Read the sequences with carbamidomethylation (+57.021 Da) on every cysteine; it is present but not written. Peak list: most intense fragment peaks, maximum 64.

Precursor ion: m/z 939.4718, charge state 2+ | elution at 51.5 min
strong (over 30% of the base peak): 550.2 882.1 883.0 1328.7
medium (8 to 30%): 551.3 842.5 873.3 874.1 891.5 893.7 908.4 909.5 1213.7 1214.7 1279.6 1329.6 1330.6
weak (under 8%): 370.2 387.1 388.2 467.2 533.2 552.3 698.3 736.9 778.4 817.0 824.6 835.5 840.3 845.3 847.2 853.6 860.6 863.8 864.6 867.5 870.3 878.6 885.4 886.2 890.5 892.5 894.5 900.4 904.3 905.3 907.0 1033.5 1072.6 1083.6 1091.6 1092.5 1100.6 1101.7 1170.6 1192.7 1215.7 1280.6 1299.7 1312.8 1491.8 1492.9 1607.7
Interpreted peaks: y4 = 550.2; y6 +ID = 778.4; y7 +I = 891.5; y9 +SI = 1091.6; y10 +T = 1192.7; y11 +S = 1279.6; y13 +LV = 1491.8; y15^2+ +RD = 882.1; b3 +DRD = 387.1; b10 = 1100.6; b11 +I = 1213.7; b12 +D = 1328.7; y4-NH3 = 533.2; b3-NH3 = 370.2; b10-NH3 = 1083.6; a10 = 1072.6; y4 isotope = 551.3; y7 isotope = 892.5; b10 isotope = 1101.7; b11 isotope = 1214.7; y11 isotope = 1280.6; b12 isotope = 1329.6; y13 isotope = 1492.9
Ranked matches:
  DRDLVSTSIIIDNTCR (confidence 99%)
Modified residues: only the fixed ones | Calculated mass: 1876.9313 Da | Error: -1.2 ppm | Protein match: RRM domain-containing protein (TCDM_01271, V5BZ70) | Species: Trypanosoma cruzi | Measured neutral mass: 1876.929 Da | Order not fixed by the main ion series: R2-D3, L4-V5, S8-I9, N13-R16

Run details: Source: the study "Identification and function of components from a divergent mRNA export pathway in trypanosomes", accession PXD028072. The biological material was derived from Trypanosoma cruzi Dm28c. Sample details: strain: Dm28c; treatment: pull-down bait TcSub2. Proteins were proteolysed with trypsin. Note that the instrument was LTQ Orbitrap XL ETD. The fragment scans are low resolution (about ±0.5 m/z).